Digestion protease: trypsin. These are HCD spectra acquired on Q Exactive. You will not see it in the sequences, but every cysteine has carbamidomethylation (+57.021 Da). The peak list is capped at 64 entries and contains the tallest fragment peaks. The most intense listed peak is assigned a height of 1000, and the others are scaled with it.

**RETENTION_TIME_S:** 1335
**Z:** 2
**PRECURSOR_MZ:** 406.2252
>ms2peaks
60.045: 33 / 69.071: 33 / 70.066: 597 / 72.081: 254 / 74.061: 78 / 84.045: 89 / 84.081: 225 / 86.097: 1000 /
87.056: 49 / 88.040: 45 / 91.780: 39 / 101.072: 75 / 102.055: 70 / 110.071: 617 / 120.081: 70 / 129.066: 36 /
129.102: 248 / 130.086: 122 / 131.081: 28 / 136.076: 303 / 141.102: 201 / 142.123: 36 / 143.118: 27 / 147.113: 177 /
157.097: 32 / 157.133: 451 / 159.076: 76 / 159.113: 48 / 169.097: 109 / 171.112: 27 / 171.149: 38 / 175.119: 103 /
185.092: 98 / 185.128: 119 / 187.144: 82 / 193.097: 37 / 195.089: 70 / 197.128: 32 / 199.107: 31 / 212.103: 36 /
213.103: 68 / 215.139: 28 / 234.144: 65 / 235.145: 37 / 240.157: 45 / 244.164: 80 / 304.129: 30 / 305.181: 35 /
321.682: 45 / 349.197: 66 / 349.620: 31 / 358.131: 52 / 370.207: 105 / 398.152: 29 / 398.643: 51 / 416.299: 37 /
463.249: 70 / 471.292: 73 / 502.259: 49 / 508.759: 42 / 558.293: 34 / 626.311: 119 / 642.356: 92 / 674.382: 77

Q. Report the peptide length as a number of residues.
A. Residues: 7.

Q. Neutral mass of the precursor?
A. 810.436 Da, where the mass equals 2 times (m/z − 1.00728).

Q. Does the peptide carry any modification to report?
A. None.

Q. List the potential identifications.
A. HGLEISR, probability 0.90

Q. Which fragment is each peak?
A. 60.045 immonium S | 84.045 immonium E-H2O | 86.097 immonium L/I | 102.055 immonium E | 110.071 immonium H | 175.119 y1+ | 195.089 b2+ | 674.382 y6+

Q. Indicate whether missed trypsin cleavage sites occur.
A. Missed sites: 0.

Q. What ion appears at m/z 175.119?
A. You are looking at y1+ at m/z 175.119, which corresponds to the last residue (R), charge 1+.